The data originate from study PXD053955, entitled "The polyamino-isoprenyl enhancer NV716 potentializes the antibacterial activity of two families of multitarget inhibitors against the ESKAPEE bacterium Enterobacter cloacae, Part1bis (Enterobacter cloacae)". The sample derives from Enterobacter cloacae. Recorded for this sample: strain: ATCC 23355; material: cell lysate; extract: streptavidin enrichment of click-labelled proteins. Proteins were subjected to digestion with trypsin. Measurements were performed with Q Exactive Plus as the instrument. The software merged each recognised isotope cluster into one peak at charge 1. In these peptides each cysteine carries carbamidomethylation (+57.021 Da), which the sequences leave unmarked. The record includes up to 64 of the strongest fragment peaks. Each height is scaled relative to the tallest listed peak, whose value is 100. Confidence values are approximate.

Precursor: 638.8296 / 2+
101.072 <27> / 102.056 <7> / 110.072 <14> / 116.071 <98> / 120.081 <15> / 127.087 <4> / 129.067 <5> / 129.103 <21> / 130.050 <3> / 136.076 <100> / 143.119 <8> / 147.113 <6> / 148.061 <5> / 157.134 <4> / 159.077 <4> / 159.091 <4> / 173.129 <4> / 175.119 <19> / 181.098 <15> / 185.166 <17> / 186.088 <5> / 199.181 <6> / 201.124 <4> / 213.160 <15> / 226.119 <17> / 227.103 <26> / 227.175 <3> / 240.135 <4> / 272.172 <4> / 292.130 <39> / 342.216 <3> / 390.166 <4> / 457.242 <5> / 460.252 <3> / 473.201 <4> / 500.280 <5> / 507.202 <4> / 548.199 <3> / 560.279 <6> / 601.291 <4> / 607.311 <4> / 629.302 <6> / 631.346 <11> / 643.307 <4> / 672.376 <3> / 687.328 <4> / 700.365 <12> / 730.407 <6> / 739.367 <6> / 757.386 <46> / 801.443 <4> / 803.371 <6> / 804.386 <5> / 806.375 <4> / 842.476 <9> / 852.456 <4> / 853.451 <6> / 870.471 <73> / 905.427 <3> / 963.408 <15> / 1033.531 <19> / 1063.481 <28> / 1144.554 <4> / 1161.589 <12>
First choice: KVNDSGVGIYQP (99%)
Modified residues: none
Molecular formula: C56H89N15O19
Matched intensity: 62%
Residues whose order the peaks leave open: K1-N3, S5-G6
Peaks accounted for:
imm(Q): 101.072
y1: 116.071
imm(Y): 136.076
y2-H2O: 226.119
y2-NH3: 227.103
int. YQ: 292.130
b3: 342.216
y3-NH3: 390.166
b4: 457.242
y5-NH3: 560.279
b6: 601.291
b7: 700.365
b8-H2O: 739.367
b8: 757.386
a9: 842.476
b9-H2O: 852.456
b9-NH3: 853.451
b9: 870.471
b10: 1033.531
b11-NH3: 1144.554
b11: 1161.589